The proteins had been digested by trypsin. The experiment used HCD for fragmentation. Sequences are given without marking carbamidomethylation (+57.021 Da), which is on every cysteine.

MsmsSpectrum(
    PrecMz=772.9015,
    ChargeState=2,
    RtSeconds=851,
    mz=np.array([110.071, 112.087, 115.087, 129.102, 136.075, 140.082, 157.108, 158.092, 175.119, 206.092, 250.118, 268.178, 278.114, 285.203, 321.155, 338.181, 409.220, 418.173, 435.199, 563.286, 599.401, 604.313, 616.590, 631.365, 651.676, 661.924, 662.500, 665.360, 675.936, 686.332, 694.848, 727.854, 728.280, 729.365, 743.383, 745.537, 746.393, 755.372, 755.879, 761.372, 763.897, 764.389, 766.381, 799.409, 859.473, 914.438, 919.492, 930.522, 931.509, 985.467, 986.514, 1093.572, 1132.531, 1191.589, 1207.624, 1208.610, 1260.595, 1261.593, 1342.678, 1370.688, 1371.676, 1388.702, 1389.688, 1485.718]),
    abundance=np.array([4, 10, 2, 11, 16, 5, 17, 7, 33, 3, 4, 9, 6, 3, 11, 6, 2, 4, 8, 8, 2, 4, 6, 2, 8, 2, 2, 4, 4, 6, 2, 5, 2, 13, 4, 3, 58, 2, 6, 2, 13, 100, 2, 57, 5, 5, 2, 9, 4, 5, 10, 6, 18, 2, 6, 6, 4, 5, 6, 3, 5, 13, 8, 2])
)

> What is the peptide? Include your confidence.
RKQFADIAYNYR (prob. 99%)

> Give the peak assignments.
  764.389 precursor-17^2
  746.393 b6
  799.409 y6
  175.119 y1
  1132.531 y9
  157.108 y1-18
  136.075 Y immonium
  763.897 precursor-18^2
  729.365 b6-17
  1388.702 y11
  321.155 y2-17
  112.087 R-17 immonium
  268.178 b2-17
  930.522 b8
  435.199 y3-17
  158.092 y1-17
  338.181 y2
  1207.624 b10
  686.332 y5
  1093.572 b9
  278.114 int. YN
  914.438 y7
  985.467 y8
  1261.593 y10 M+1
  859.473 b7
  1371.676 y11-17
  604.313 b10^2
  1260.595 y10
  250.118 int. YN-28
  285.203 b2
  1370.688 b11
  631.365 b5
  694.848 y11^2

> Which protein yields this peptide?
Phenylalanine-4-hydroxylase (PAH, P00439), residues 158 to 169.

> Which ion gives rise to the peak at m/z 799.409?
The ion at m/z 799.409 is y6, corresponding to the last 6 residues (IAYNYR), charge 1+.

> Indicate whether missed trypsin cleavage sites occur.
Missed after R1 and K2; count 2.

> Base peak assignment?
The peak at m/z 764.389 is precursor-17^2: the whole peptide after loss of ammonia.